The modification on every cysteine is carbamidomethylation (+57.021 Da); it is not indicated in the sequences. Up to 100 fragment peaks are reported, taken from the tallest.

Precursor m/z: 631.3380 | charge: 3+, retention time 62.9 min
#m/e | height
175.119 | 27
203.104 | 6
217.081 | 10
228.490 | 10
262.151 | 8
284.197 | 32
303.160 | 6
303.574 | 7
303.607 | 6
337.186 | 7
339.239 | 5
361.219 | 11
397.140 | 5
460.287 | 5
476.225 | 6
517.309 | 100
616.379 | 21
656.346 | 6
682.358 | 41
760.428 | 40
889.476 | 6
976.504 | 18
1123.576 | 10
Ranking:
  IGIMPGSIFSEGSVGVVSR: 99%
Modifications: none
Monoisotopic mass: 1890.9873 Da
Mass error: +2.6 ppm
Bond coverage: 12 of 18
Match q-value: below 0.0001
Protein's organism: Caulobacter vibrioides
Order not fixed by the main ion series: I1-I3, M4-S7, G12-S13
Ion assignments: 175.119 = y1+ | 217.081 = int(SE) | 262.151 = y2+ | 284.197 = b3+ | 361.219 = y3+ | 460.287 = y4+ | 517.309 = y5+ | 616.379 = y6+ | 656.346 = b7+ | 760.428 = y8+ | 889.476 = y9+ | 976.504 = y10+ | 1123.576 = y11+

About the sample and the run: The material is from Caulobacter vibrioides. The sample: strain: NA1000 derivative; material: cells; extract: anti-FLAG co-immunoprecipitation after formaldehyde crosslinking. The digesting enzyme was trypsin. Run on Q Exactive Plus, fragmented with HCD.